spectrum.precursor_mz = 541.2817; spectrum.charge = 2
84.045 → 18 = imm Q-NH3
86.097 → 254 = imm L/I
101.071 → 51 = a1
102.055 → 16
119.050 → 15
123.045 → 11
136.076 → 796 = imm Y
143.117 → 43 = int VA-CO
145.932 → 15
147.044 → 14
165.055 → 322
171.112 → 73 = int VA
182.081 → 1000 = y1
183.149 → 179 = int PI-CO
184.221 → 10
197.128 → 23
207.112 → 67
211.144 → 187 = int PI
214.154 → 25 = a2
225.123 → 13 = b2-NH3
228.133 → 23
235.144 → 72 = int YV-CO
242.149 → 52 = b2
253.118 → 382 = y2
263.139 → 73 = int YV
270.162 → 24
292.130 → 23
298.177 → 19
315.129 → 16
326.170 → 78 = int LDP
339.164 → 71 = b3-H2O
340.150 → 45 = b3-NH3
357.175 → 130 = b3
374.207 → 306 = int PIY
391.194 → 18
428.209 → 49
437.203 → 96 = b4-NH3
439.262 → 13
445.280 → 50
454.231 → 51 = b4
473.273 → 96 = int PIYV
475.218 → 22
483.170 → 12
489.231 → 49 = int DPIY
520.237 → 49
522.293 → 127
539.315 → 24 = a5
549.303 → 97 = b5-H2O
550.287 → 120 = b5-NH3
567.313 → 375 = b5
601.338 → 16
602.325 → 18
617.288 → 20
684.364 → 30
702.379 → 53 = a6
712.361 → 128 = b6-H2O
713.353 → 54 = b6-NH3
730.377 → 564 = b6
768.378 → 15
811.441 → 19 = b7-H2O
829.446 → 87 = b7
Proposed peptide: QLDPIYVAY (prob. 99%)
Formula: C52H76N10O15; Theoretical neutral mass: 1080.5492 Da; Error: -0.3 ppm; Bond coverage: 7 of 8; Neutral mass: 1080.549 Da; Residues whose order the peaks leave open: Q1-L2

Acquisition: Sample origin: Homo sapiens. Sample conditions: extract: MHC class I immunoprecipitated peptides. Undigested sample; no protease applied. Measurements were performed with orbitrap as the instrument.